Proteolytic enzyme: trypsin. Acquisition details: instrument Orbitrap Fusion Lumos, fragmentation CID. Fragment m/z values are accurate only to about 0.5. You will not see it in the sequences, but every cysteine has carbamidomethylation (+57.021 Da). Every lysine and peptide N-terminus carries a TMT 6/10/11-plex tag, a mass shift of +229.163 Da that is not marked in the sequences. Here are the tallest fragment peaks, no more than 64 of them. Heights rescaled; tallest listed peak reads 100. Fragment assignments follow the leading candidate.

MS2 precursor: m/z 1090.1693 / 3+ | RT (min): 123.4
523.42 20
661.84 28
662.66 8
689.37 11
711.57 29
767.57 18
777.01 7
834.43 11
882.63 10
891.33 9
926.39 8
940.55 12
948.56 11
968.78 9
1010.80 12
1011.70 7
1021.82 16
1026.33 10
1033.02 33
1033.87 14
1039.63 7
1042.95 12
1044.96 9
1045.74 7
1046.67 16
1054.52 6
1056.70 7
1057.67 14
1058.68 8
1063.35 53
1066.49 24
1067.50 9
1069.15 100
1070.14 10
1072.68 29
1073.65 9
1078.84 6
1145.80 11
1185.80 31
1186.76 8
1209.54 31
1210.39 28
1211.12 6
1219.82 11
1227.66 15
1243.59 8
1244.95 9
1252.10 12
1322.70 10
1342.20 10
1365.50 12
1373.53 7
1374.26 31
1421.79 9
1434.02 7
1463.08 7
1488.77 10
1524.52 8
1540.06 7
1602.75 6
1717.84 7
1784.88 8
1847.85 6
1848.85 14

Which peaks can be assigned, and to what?
523.42,y2 +FK
767.57,y4 +ED
882.63,y5 +D
1227.66,y8 +SEE
1488.77,y10 +NM(ox)
1602.75,y11 +N
1847.85,y13 +MN
1463.08,y23++
689.37,b4
1072.68,b8
1185.80,b9 +L
1322.70,b10 +H
661.84,b10++
1421.79,b11 +V
711.57,b11++
777.01,b12++ +M
891.33,b14++ +NN
1021.82,b16++ +NM(ox)
1373.53,b22++
1209.54,y8-H2O
926.39,b7-H2O
1054.52,b8-H2O
1073.65,b8 M+1
1186.76,b9 M+1
1210.39,y8-H2O M+1

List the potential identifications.
DGTWPSAQLHVMNNNM(ox)SEEDEDFK, probability 98%